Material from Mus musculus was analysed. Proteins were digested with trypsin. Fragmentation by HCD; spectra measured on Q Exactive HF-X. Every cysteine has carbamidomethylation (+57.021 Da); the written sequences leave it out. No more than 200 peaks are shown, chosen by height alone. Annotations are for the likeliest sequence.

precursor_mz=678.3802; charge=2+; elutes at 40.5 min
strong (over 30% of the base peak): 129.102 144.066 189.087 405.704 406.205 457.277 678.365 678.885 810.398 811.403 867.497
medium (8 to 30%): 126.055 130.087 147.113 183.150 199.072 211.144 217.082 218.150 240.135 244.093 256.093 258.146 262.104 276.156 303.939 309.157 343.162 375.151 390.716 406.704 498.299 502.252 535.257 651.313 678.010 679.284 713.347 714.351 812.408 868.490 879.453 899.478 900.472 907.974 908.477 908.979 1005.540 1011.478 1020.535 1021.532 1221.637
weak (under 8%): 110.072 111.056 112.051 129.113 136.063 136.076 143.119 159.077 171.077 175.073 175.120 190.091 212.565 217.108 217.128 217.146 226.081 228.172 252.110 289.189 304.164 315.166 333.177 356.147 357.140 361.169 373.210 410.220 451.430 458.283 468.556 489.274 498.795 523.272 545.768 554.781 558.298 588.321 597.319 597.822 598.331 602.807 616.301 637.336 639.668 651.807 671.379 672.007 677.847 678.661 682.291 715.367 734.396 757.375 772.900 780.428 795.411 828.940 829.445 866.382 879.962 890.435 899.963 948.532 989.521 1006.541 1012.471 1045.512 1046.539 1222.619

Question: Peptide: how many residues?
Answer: 14 amino acid residues.

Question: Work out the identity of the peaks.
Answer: 129.102 y1-H2O, 867.497 y9, 457.277 y5, 899.478 b9, 244.093 b3-H2O, 343.162 b4-H2O, 147.113 y1, 218.150 y2, 240.135 internal-PAA, 130.087 y1-NH3, 498.299 y10^2, 262.104 b3, 289.189 y3, 333.177 a4, 361.169 b4, 458.283 y5 isotope, 671.379 y7, 489.274 b5, 175.073 b2

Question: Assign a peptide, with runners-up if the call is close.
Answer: SSSVKPVVDPAAAK
P(correct): 99%

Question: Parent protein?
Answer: Anamorsin (Ciapin1, Q8WTY4), residues 181 to 194.

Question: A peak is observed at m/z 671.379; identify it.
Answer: m/z 671.379 is assigned as y7, that is, the last 7 residues (VDPAAAK), charge 1+.

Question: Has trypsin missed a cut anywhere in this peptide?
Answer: Zero.